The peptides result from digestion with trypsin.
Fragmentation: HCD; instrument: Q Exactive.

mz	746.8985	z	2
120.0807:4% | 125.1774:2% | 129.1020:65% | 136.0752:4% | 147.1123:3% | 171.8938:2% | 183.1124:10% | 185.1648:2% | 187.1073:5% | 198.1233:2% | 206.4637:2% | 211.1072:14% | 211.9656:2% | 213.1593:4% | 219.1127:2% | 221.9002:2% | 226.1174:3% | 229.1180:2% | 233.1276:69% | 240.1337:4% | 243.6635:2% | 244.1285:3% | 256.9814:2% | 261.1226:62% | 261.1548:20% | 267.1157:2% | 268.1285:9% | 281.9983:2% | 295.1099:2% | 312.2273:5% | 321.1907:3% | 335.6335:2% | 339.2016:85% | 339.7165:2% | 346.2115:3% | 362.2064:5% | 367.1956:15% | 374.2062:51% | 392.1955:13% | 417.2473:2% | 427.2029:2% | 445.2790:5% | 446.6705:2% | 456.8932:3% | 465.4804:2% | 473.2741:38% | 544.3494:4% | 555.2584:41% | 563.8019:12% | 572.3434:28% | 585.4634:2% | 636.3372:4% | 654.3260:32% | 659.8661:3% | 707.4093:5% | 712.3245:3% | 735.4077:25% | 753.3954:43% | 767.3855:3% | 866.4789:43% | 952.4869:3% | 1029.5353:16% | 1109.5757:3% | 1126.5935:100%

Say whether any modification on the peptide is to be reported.
Yes. Mods: cyclisation to pyroglutamate on the N-terminus.

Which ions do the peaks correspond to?
* 129.1020 = y1-18
* 136.0752 = imm Y
* 147.1123 = y1
* 183.1124 = a2
* 185.1648 = internal-IV-28
* 211.1072 = b2
* 213.1593 = internal-IV
* 233.1276 = internal-PY-28
* 240.1337 = a3
* 244.1285 = y2-17
* 261.1226 = internal-PY
* 261.1548 = y2
* 267.1157 = internal-YM-28
* 268.1285 = b3
* 295.1099 = internal-YM
* 312.2273 = internal-IVV
* 339.2016 = a4
* 362.2064 = internal-VVY
* 367.1956 = b4
* 374.2062 = internal-PYI
* 392.1955 = y3
* 473.2741 = internal-VPYI
* 555.2584 = y4
* 563.8019 = y9(2+)
* 572.3434 = internal-PYIVV
* 654.3260 = y5
* 735.4077 = internal-PYIVVY
* 753.3954 = y6
* 866.4789 = y7
* 1029.5353 = y8
* 1109.5757 = y9-17
* 1126.5935 = y9

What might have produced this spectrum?
1. (pyro)-QVGVPYIVVYMNK: confident, 99%

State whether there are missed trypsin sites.
There are none.

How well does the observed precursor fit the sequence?
Referenced to the computed m/z of 746.8971, the error is +1.9 ppm.